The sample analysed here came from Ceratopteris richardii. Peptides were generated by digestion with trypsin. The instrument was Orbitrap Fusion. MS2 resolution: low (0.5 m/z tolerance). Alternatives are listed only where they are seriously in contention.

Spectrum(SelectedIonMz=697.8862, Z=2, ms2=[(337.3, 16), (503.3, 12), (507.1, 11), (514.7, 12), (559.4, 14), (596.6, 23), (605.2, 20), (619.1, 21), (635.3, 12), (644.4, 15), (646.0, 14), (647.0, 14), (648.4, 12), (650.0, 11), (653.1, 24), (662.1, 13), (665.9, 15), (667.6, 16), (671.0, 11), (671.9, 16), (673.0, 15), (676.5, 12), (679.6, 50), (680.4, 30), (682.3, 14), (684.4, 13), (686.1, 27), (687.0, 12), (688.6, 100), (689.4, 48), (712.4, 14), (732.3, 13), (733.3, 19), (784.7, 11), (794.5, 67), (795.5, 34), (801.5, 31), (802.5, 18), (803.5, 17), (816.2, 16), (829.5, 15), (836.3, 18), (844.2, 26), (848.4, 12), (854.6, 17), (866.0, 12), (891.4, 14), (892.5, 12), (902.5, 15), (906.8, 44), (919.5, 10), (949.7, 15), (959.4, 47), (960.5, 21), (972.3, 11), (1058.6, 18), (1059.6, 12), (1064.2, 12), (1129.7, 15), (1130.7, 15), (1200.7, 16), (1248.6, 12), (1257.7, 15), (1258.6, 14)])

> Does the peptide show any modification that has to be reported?
No modifications to list.

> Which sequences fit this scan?
HGAAVAETVGELLK
Chance of being right: 99%
Other candidates: n/a

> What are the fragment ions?
- 559.4: y5
- 959.4: y9
- 1058.6: y10
- 1129.7: y11
- 1200.7: y12
- 1257.7: y13
- 337.3: b4
- 507.1: b6
- 836.3: b9
- 1248.6: b13
- 688.6: prec-H2O++
- 960.5: y9 isotope
- 1059.6: y10 isotope
- 1258.6: y13 isotope

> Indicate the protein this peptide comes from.
Phospholipase D (KP509_39G037700, A0A8T2Q0Q0), residues 238 to 251.

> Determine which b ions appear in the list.
b4, b6, b9 and b13.

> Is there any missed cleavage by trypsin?
No missed cleavages.

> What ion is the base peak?
Peak m/z 688.6 -> prec-H2O++: the whole peptide after loss of water.